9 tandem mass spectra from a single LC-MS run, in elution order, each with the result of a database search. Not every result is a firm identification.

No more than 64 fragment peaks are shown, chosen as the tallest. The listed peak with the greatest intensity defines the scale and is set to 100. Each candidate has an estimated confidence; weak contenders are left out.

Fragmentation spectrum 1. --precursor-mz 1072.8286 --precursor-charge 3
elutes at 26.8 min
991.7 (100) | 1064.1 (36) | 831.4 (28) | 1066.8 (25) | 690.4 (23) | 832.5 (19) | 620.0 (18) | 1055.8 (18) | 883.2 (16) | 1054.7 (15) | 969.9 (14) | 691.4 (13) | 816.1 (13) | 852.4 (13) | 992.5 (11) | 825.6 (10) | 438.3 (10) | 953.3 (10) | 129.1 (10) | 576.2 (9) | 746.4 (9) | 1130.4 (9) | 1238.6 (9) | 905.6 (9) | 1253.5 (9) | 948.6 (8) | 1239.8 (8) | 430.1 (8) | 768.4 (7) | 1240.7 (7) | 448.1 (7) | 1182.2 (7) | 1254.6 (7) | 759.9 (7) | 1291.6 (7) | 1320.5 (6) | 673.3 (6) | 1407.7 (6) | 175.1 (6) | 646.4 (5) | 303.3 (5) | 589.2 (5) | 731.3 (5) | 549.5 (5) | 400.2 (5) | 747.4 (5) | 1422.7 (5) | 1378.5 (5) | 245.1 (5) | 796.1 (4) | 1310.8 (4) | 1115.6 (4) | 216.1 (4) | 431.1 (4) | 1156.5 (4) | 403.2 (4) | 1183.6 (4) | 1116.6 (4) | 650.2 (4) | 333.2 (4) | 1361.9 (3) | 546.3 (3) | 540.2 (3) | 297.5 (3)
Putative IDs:
1) SHGRPPPQQYYNSDHMASQESLGFTPQR at M+1 (about even, 50%)
2) SHGRPPPQQYYN(deam)SDHMASQESLGFTPQR (less likely, 15%)
Assigned peaks, assuming the first: 1066.8 [precursor-H2O^3]; 883.2 [b15^2]; 852.4 [y15^2]; 438.3 [b4]; 953.3 [y17^2]; 1130.4 [b10-H2O]; 905.6 [y8]; 948.6 [b16^2]; 1320.5 [y12]; 1407.7 [b12-H2O]; 175.1 [y1]; 303.3 [y2]; 400.2 [y3]

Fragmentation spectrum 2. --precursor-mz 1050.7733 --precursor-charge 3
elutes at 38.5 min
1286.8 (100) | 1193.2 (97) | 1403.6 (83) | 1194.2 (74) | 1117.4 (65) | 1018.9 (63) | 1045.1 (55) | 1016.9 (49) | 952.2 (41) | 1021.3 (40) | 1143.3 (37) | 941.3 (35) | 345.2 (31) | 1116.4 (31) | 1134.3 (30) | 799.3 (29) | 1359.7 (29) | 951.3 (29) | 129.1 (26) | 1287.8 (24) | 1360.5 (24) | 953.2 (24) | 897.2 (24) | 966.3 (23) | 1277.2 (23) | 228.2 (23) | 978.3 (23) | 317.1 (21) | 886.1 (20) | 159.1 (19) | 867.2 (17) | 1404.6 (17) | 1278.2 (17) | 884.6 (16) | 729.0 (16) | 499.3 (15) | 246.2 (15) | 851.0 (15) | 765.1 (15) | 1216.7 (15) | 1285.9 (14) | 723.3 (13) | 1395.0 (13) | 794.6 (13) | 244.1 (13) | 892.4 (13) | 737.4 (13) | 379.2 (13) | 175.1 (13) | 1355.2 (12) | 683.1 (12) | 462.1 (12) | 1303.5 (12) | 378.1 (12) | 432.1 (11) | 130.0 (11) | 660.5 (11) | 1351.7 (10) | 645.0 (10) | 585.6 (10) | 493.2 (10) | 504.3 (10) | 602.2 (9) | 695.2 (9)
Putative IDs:
1) STGVSFWTQDSDENEQ(deam)ERQSDTEDGSSK (less likely, 25%)
2) STGVSFWTQDSDENEQERQ(deam)SDTEDGSSK (less likely, 25%)
3) STGVSFWTQDSDEN(deam)EQERQSDTEDGSSK (less likely, 20%)
4) STGVSFWTQ(deam)DSDENEQERQSDTEDGSSK (less likely, 5%)
Assigned peaks, assuming the first: 1286.8 [y22^2]; 1193.2 [y21^2]; 1403.6 [y24^2]; 1045.1 [precursor-H2O^3]; 1021.3 [y18^2]; 1143.3 [y20^2]; 345.2 [b4]; 799.3 [y14^2]; 129.1 [y1-H2O]; 228.2 [b3-H2O]; 978.3 [y17^2]; 159.1 [imm W]; 246.2 [b3]; 723.3 [y7]; 737.4 [a7]; 378.1 [y4]; 432.1 [b5]; 493.2 [y5]

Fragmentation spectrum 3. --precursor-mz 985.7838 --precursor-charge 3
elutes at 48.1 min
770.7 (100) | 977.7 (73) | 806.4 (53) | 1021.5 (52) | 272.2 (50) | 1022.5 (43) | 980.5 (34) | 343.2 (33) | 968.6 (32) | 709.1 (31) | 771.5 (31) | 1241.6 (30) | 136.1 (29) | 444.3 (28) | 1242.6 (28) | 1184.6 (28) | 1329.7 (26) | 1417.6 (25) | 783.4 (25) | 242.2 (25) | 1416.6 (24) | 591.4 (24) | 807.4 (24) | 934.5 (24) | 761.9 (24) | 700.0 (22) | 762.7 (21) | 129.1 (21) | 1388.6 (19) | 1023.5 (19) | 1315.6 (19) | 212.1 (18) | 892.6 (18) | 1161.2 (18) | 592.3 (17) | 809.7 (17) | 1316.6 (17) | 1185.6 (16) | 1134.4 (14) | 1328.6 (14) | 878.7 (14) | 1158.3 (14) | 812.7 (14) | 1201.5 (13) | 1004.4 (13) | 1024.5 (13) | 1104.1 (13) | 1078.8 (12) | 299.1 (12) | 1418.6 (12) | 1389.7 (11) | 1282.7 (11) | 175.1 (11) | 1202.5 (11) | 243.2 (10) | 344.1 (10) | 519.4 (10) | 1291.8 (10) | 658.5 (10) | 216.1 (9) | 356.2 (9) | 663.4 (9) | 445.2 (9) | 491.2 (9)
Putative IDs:
1) GGYDGYR(me)PSFSNTPNSGYSQSQFTAPR (more likely than not, 70%)
2) GGYD(me)GYRPSFSNTPNSGYSQSQFTAPR (less likely, 5%)
Assigned peaks, assuming the first: 770.7 [y14^2]; 806.4 [y7]; 1021.5 [y9]; 272.2 [y2]; 343.2 [y3]; 709.1 [b13^2]; 1241.6 [y11]; 136.1 [imm Y]; 444.3 [y4]; 1242.6 [y11 isotope]; 1184.6 [y10]; 1417.6 [b13 isotope]; 783.4 [b7]; 1416.6 [b13]; 591.4 [y5]; 807.4 [y7 isotope]; 934.5 [y8]; 700.0 [b13-H2O^2]; 1315.6 [b12]; 1316.6 [b12 isotope]; 1185.6 [y10 isotope]; 1328.6 [y12]; 1201.5 [b11]; 175.1 [y1]; 1202.5 [b11 isotope]; 658.5 [b12^2]; 445.2 [y4 isotope]

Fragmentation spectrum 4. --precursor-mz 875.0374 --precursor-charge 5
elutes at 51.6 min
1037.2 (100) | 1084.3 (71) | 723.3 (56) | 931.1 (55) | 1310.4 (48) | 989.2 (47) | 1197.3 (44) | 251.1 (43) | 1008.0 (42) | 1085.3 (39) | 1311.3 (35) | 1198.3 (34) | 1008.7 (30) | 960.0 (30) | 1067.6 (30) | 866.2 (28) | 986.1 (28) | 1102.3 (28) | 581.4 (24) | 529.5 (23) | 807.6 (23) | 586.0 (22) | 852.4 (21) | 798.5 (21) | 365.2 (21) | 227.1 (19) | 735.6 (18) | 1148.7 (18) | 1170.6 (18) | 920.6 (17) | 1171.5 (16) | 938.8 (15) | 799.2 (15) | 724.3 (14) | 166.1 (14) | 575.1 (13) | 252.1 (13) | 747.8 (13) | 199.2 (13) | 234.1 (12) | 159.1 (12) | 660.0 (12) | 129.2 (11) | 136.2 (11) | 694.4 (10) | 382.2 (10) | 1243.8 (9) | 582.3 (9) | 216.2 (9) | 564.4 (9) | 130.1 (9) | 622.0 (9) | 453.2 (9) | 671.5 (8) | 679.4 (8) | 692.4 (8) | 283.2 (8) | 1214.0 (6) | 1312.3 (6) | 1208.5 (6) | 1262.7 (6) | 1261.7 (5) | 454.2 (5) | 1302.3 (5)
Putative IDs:
1) IHNPLEHSELPGKQGLPEPEPVWTEERLHPAKPYAEED at M+2 (highly likely, 90%)
Calculated monoisotopic mass: 4368.1451 Da; Bond coverage: 11 of 37; Protein: Leucine zipper protein 1 (Luzp1, Q8R4U7); Protein's organism: Mus musculus
Assigned peaks: 1037.2 [b19^2]; 1084.3 [y18^2]; 723.3 [y6]; 1310.4 [y22^2]; 989.2 [b18^2]; 1197.3 [y20^2]; 251.1 [b2]; 1067.6 [y28^3]; 986.1 [y16^2]; 1102.3 [b20^2]; 529.5 [b9^2]; 586.0 [b10^2]; 798.5 [y20^3]; 365.2 [b3]; 1148.7 [y19^2]; 1170.6 [b10]; 1171.5 [b10 isotope]; 724.3 [y6 isotope]; 159.1 [imm W]; 136.2 [imm Y]; 692.4 [b19^3]; 1261.7 [y21^2]

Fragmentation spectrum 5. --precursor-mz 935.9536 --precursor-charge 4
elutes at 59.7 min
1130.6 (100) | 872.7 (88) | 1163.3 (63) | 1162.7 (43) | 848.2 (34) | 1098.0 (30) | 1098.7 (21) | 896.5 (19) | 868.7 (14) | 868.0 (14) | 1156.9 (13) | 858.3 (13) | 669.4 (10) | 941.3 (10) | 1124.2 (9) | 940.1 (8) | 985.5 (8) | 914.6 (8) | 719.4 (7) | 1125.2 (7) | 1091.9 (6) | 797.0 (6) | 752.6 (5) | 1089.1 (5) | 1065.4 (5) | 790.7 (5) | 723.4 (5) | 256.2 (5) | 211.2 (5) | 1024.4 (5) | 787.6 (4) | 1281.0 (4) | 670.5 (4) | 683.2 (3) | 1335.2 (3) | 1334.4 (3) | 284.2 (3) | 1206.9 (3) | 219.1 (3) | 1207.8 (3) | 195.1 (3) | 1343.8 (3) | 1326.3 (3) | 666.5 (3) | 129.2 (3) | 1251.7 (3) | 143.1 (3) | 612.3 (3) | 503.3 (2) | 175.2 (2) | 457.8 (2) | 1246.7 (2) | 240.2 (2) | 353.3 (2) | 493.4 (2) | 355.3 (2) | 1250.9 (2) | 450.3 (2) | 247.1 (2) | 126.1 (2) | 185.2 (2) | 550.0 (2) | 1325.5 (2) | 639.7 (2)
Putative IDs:
1) AAIPPPVYEEPDRPRS(ph)PTGPSNSFLANMGGTVAHK (about even, 50%)
2) AAIPPPVY(ph)EEPDRPRSPTGPSNSFLANMGGTVAHK (less likely, 15%)
3) AAIPPPVYEEPDRPRSPTGPS(ph)NSFLANMGGTVAHK (less likely, 10%)
4) AAIPPPVYEEPDRPRSPTGPSNS(ph)FLANMGGTVAHK (less likely, 5%)
Protein: Splicing factor 45 (Rbm17, Q8JZX4); Protein's organism: Mus musculus
Assigned peaks, assuming the first: 1130.6 [y31^3]; 1162.7 [y32^3]; 1098.0 [y30^3 or y31-H3PO4^3]; 896.5 [y9-H2O]; 669.4 [y7]; 985.5 [y10]; 914.6 [y9]; 256.2 [b3]; 670.5 [y7 isotope]; 284.2 [y2]; 143.1 [b2]; 612.3 [y6]; 457.8 [y9^2]; 353.3 [b4]; 493.4 [y10^2]; 355.3 [y3]; 450.3 [b5]

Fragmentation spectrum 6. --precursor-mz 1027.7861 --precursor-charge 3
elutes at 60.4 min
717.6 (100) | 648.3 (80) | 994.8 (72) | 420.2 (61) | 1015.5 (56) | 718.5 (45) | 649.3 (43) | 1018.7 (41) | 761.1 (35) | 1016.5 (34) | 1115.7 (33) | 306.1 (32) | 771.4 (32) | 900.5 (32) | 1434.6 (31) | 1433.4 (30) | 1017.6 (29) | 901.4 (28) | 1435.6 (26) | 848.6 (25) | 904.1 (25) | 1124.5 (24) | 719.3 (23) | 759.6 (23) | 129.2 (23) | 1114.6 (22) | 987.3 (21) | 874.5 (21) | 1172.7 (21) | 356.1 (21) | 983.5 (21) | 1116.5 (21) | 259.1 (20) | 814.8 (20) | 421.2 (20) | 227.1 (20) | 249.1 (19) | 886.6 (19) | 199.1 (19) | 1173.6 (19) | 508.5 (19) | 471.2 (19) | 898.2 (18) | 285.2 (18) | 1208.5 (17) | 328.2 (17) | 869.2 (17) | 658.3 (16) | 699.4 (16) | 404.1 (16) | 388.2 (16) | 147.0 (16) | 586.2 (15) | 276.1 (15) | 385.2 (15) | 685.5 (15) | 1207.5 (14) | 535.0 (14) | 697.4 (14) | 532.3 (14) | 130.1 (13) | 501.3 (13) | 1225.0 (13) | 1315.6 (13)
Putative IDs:
1) QREMLLEDVGSEEEPEEDDEAPFQEK at M+3 (almost certain, 99%)
Calculated monoisotopic mass: 3077.3295 Da; Bond coverage: 15 of 25; Protein: Nuclear ubiquitous casein and cyclin-dependent kinase substrate 1 (Nucks1, Q80XU3); Protein's organism: Mus musculus
Assigned peaks: 717.6 [y12^2]; 648.3 [y5]; 1015.5 [b8]; 649.3 [y5 isotope]; 1016.5 [b8 isotope]; 1115.7 [b19^2]; 771.4 [b6]; 900.5 [b7]; 1434.6 [y12 isotope]; 1433.4 [y12]; 719.3 [y6]; 129.2 [y1-H2O]; 1114.6 [b9]; 259.1 [y2-NH3]; 508.5 [b8^2]; 285.2 [b2]; 658.3 [b5]; 404.1 [y3]; 147.0 [y1]; 586.2 [b10^2]; 276.1 [y2]; 1207.5 [y10]

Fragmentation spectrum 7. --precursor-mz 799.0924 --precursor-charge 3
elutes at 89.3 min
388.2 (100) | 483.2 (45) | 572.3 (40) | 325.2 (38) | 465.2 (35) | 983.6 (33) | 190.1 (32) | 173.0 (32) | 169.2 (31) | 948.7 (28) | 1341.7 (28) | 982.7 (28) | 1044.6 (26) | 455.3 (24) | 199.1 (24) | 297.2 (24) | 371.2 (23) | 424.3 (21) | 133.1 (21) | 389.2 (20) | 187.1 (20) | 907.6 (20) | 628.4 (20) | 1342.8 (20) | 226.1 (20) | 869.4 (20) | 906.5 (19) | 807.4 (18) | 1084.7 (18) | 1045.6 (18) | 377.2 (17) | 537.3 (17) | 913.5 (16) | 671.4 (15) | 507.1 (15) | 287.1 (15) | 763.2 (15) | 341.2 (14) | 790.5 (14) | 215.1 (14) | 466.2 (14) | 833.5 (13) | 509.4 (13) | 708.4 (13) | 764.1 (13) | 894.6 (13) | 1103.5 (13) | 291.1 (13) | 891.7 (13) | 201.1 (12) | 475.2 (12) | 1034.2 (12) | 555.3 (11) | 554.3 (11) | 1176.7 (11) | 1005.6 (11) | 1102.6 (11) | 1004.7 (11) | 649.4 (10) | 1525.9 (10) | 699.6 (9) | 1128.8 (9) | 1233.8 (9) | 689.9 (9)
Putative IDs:
1) ASAGPVPGAVVIAEGLHPSLPSPTGN (almost certain, 99%)
Calculated monoisotopic mass: 2394.2543 Da; Mass error: +0.4 ppm; Bond coverage: 13 of 25; Protein: TBC1 domain family member 10B (Tbc1d10b, Q8BHL3); Protein's organism: Mus musculus
Assigned peaks: 388.2 [y4]; 483.2 [b6]; 572.3 [y6]; 465.2 [b6-H2O]; 190.1 [y2]; 173.0 [y2-NH3]; 371.2 [y4-NH3]; 133.1 [y1]; 389.2 [y4 isotope]; 869.4 [y9]; 906.5 [b11]; 807.4 [b10]; 287.1 [b4]; 466.2 [b6-H2O isotope]; 708.4 [b9]; 1103.5 [b24^2]; 291.1 [y3]; 475.2 [y5]; 555.3 [y6-NH3]; 554.3 [y6-H2O]; 1176.7 [y12]; 1102.6 [y11-NH3]; 1004.7 [b22^2]

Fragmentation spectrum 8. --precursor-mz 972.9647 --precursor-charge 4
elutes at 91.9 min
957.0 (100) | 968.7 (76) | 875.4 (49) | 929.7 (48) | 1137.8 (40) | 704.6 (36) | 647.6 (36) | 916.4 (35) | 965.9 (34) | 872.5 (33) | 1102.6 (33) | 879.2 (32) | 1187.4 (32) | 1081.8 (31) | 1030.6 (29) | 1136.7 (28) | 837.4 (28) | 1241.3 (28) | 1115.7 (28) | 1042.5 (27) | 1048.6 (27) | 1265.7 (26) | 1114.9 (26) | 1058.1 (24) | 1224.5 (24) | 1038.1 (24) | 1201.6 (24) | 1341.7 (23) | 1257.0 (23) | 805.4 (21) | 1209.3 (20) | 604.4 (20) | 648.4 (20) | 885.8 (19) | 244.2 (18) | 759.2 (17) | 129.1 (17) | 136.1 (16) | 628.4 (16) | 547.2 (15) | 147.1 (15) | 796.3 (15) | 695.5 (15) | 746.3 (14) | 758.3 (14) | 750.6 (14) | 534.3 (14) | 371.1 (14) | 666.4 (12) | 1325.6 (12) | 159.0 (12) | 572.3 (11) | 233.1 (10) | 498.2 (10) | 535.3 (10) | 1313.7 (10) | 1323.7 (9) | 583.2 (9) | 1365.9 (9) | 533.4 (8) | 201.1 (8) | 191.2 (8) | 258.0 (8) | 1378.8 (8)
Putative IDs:
1) ASEDLRNVAHNSLMAM(ox)AEETGEHLYWGLVLGSQDK at M+1 (highly likely, 85%)
2) ASEDLRNVAHNSLM(ox)AMAEETGEHLYWGLVLGSQDK at M+1 (less likely, 10%)
Calculated monoisotopic mass: 3886.8254 Da; Bond coverage: 14 of 34; Protein: Complement C4-B (C4b, P01029); Protein's organism: Mus musculus
Assigned peaks, assuming the first: 875.4 [b24^3]; 929.7 [b25^3]; 704.6 [b13^2]; 647.6 [y6]; 916.4 [y9]; 1102.6 [y10]; 879.2 [b16^2]; 1187.4 [b22^2]; 1241.3 [y22^2]; 1265.7 [y11]; 805.4 [b15^2]; 604.4 [b11^2]; 648.4 [y6 isotope]; 244.2 [y2-H2O]; 129.1 [y1-H2O]; 136.1 [imm Y]; 547.2 [b10^2]; 147.1 [y1]; 746.3 [y7]; 758.3 [a7 or y13^2]; 534.3 [y5]; 498.2 [b5-H2O]; 1378.8 [y12]

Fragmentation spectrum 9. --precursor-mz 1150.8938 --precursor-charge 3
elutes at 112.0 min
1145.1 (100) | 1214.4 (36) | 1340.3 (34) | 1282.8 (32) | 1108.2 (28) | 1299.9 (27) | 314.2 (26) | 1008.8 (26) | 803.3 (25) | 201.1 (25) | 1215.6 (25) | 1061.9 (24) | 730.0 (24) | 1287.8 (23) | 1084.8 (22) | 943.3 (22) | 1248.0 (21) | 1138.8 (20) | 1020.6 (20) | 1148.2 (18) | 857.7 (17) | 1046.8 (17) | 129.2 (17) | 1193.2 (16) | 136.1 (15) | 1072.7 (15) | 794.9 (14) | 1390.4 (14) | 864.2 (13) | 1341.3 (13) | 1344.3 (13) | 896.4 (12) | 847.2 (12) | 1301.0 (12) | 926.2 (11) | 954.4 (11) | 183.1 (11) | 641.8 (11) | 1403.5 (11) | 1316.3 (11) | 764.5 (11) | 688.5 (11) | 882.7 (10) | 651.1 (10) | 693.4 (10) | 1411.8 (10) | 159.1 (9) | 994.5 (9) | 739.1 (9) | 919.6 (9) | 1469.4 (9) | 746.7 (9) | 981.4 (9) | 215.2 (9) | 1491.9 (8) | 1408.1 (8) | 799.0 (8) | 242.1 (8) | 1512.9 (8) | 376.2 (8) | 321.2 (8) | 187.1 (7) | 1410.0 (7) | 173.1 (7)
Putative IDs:
1) EALLSSAVDHGSDEARFWQDLMN(deam)IAGTTLSSK (about even, 40%)
2) EALLSSAVDHGSDEARFWQ(deam)DLMNIAGTTLSSK (less likely, 25%)
3) EALLSSAVDHGSDEARFWQDLMNIAGTTLSSK at M+1 (less likely, 20%)
Protein: T-complex protein 1 subunit beta (Cct2, P80314); Protein's organism: Mus musculus
Assigned peaks, assuming the first: 1145.1 [precursor-H2O^3]; 1214.4 [y22^2]; 1340.3 [y24^2]; 1282.8 [b13 or y23^2]; 1108.2 [b20^2 or y31^3]; 314.2 [b3]; 201.1 [b2]; 1287.8 [b23^2]; 1020.6 [y18^2]; 1046.8 [y29^3]; 129.2 [y1-H2O]; 1390.4 [y25^2]; 1344.3 [b24^2]; 183.1 [b2-H2O]; 641.8 [b13^2]; 764.5 [y8]; 693.4 [y7]; 1411.8 [b14]; 159.1 [imm W]; 739.1 [b20^3]; 1469.4 [y27^2]; 1408.1 [b26^2]; 1512.9 [y28^2]; 321.2 [y3]; 173.1 [a2]

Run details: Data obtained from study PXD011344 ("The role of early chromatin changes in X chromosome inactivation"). Sample origin: Mus musculus. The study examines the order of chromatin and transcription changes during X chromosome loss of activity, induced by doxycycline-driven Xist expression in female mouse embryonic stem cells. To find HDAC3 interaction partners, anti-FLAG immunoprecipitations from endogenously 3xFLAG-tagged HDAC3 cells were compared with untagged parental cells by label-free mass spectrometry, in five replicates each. Experimental condition: strain: TX1072 female embryonic stem cell line or derived clone; material: embryonic stem cell nuclear extract; extract: anti-FLAG immunoprecipitation, on-bead digest. Cleaved with trypsin. Instrument: Orbitrap Fusion, HCD. Fragments were measured at unit resolution, so match them within 0.5 m/z.